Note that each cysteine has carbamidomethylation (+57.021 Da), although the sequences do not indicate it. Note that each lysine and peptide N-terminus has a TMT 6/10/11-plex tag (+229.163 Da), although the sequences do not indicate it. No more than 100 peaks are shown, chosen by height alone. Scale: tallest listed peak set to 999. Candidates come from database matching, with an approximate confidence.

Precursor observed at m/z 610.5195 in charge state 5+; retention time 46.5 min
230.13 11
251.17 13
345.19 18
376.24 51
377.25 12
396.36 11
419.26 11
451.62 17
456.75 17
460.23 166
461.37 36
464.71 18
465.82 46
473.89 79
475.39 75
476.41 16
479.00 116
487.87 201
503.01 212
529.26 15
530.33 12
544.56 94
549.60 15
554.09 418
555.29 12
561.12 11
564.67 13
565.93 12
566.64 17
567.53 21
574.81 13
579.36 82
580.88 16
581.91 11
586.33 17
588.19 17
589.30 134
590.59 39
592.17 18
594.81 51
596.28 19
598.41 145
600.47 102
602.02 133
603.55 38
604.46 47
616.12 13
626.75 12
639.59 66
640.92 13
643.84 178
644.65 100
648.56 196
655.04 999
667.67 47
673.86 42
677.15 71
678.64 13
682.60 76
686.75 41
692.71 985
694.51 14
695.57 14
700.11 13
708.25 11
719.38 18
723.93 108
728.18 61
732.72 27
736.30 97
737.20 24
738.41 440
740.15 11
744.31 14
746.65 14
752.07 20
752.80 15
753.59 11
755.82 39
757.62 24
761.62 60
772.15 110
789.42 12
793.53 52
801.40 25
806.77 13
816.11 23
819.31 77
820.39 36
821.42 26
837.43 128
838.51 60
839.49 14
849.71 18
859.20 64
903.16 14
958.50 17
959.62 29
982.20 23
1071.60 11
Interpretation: DDEFTHLYTLIVRPDNTYEVK with a sodium ion in place of a proton (+21.982 Da); the site is not settled (prob. 0.90)
Source protein: Calreticulin (CALR, P27797)
Residues: 165-185
Protein's organism: Homo sapiens
Peak identities: 376.24 is y1 | 475.39 is y2 | 503.01 is y6^2+ | 600.47 is y13^3+ | 655.04 is y14^3+ | 692.71 is y15^3+ | 738.41 is y16^3+ | 772.15 is y17^3+ | 460.23 is b2 | 589.30 is b3 | 837.43 is b5 | 487.87 is b6^2+ | 544.56 is b7^2+ | 819.31 is b5-H2O | 723.93 is b10-H2O^2+ | 736.30 is b4 or y10^2+ | 377.25 is y1 isotope | 461.37 is b2 isotope | 476.41 is y2 isotope | 820.39 is b5-H2O isotope | 838.51 is b5 isotope

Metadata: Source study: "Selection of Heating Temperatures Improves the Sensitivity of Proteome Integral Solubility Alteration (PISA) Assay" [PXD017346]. Source species: Homo sapiens. Recorded for this sample: material: cell line lysate. The peptides result from digestion with trypsin. Tandem mass spectra were obtained on Orbitrap Fusion by means of CID fragmentation. Low-resolution MS/MS; allow 0.5 m/z on fragment masses.